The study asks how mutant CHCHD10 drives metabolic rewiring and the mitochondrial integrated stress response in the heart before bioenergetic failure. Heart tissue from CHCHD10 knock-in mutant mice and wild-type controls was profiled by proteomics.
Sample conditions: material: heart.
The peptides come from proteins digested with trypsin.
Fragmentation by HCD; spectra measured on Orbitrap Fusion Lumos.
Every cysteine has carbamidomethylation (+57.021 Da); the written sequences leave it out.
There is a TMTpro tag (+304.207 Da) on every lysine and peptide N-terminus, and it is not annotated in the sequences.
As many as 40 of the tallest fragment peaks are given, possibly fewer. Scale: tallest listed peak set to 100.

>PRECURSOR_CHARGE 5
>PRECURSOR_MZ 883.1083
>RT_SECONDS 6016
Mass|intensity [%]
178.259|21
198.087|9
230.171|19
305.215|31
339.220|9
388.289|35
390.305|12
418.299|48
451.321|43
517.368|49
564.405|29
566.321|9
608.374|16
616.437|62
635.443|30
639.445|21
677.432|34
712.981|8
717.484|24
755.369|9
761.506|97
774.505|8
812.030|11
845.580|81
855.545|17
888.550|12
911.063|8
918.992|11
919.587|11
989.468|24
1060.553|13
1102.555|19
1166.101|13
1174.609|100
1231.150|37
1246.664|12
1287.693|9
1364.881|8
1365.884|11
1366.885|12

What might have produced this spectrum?
IVVTGNNEDISFSRPADLDLIQSTPFKPLALK
Confidence: 0.99

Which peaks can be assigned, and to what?
305.22 -> cleaved tag, 390.31 -> a1, 418.30 -> b1, 451.32 -> y1, 517.37 -> b2, 564.41 -> y2, 616.44 -> b3, 635.44 -> y3, 639.45 -> y6(2+), 677.43 -> PFK internal, 712.98 -> y7(2+), 717.48 -> b4, 761.51 -> y8(2+), 774.51 -> b5, 812.03 -> y9(2+), 845.58 -> y5, 855.55 -> y10(2+), 888.55 -> b6, 911.06 -> y11-NH3(2+), 918.99 -> b14(2+), 1060.55 -> b17(2+), 1166.10 -> b19-NH3(2+), 1174.61 -> b19(2+), 1231.15 -> b20(2+), 1246.66 -> b9, 1287.69 -> b21(2+)

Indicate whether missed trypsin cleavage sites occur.
The peptide contains none.

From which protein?
Mitochondrial fission factor (Mff, Q6PCP5), residues 57 to 88.

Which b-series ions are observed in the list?
b1, b2, b3, b4, b5, b6, b9, b14, b17, b19, b20 and b21.